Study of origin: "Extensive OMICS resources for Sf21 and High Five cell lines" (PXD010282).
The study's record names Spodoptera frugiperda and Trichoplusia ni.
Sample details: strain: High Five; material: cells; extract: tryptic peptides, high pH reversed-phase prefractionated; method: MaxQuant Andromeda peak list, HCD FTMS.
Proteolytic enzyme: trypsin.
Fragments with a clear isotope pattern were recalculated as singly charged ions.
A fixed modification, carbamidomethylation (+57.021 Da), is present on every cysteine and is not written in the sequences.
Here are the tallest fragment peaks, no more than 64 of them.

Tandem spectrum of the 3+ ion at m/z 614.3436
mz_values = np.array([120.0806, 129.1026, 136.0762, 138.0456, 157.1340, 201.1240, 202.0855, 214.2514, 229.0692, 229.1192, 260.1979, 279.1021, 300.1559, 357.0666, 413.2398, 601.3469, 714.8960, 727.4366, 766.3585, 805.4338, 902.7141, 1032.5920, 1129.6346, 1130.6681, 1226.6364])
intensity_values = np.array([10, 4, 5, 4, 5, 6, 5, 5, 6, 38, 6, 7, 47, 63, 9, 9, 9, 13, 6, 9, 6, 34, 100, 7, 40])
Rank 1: LDALLDAPPAHPELQLK, probability 90%
Modifications: none
Elemental formula: C84H137N21O25
Theoretical neutral mass: 1840.0094 Da
Error: -0.3 ppm
Matched intensity: 59%
Measured neutral mass: 1840.009 Da
Order not fixed by the main ion series: L1-D2, L5-A7, P9-H11, P12-Q15, L16-K17
Interpreted peaks: 260.1979 y2; 727.4366 y6; 1032.5920 y9; 1129.6346 y10; 714.8960 y13++; 229.1192 b2; 300.1559 b3; 413.2398 b4; 129.1026 y1-H2O; 201.1240 a2